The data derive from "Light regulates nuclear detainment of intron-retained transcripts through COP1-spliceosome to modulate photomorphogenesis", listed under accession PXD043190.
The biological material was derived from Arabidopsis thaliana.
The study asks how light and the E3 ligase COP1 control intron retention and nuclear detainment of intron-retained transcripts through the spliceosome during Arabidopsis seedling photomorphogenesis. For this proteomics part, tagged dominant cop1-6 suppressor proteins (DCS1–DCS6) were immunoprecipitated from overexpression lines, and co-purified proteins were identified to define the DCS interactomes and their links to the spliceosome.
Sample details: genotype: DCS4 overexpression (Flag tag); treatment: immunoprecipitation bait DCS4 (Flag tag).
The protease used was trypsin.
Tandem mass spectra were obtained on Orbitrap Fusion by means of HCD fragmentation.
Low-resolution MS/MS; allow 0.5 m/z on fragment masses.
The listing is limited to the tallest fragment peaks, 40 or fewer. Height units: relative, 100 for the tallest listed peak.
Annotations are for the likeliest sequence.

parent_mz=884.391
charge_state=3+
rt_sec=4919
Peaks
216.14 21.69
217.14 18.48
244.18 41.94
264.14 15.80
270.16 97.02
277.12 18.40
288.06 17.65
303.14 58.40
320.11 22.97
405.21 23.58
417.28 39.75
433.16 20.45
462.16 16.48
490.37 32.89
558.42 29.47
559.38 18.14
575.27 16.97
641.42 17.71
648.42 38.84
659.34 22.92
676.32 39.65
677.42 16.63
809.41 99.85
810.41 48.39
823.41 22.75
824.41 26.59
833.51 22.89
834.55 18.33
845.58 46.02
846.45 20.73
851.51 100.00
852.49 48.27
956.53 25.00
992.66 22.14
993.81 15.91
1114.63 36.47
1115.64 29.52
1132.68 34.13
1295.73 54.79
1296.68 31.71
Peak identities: 277.12: b2 | 320.11: y2 | 648.42: b12(2+) | 809.41: y7 | 810.41: y7 isotope | 823.41: a8 | 833.51: b8-18 | 851.51: b8 | 852.49: b8 isotope | 956.53: y8 | 1114.63: b11-18 | 1115.64: b11-18 isotope | 1132.68: b11 | 1295.73: b12 | 1296.68: b12 isotope
First choice: YLGPFSGEPPSYLTGEFPGDYGWD
Match probability: 90%
Calculated monoisotopic mass: 2650.1540 Da
Matched intensity: 47%
Cleavage: one end was not made by the enzyme